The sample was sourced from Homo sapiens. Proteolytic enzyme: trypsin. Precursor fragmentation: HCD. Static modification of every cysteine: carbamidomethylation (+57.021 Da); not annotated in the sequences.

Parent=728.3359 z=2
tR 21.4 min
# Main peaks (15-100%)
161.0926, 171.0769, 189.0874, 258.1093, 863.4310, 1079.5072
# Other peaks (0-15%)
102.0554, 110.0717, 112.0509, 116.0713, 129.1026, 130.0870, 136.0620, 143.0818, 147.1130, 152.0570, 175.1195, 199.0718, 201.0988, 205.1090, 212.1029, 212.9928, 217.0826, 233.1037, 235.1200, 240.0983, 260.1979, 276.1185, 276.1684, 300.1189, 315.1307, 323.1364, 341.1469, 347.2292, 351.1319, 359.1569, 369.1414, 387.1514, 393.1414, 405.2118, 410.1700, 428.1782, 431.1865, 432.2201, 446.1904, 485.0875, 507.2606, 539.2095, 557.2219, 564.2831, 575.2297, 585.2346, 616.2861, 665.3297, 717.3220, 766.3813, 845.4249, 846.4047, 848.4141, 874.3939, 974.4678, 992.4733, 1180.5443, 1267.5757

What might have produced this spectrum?
STSTSEPTTGCSLK (0.99)

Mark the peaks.
- Imm-E, 102.0554
- y(1)-H2O, 129.1026
- y(1)-NH3, 130.0870
- y(1), 147.1130
- a(2), 161.0926
- b(2)-H2O, 171.0769
- b(2), 189.0874
- int(SE-H2O), 199.0718
- int(SE), 217.0826
- b(3)-H2O, 258.1093
- y(2), 260.1979
- b(3), 276.1185
- y(3), 347.2292
- b(4)-H2O, 359.1569
- y(8)(2+), 432.2201
- b(5)-H2O, 446.1904
- y(4), 507.2606
- y(5), 564.2831
- b(6)-H2O, 575.2297
- y(6), 665.3297
- y(7), 766.3813
- y(8)-H2O, 845.4249
- y(8)-NH3, 846.4047
- y(8), 863.4310
- y(9)-H2O, 974.4678
- y(9), 992.4733
- y(10), 1079.5072
- y(11), 1180.5443
- y(12), 1267.5757

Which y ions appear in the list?
y1, y2, y3, y4, y5, y6, y7, y8, y9, y10, y11 and y12.

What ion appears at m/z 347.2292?
What appears at m/z 347.2292 is y(3), namely the last 3 residues (SLK), charge 1+.

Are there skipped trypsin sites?
There are none.

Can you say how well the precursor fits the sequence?
The error is +0.9 ppm, given a calculated m/z of 728.3352.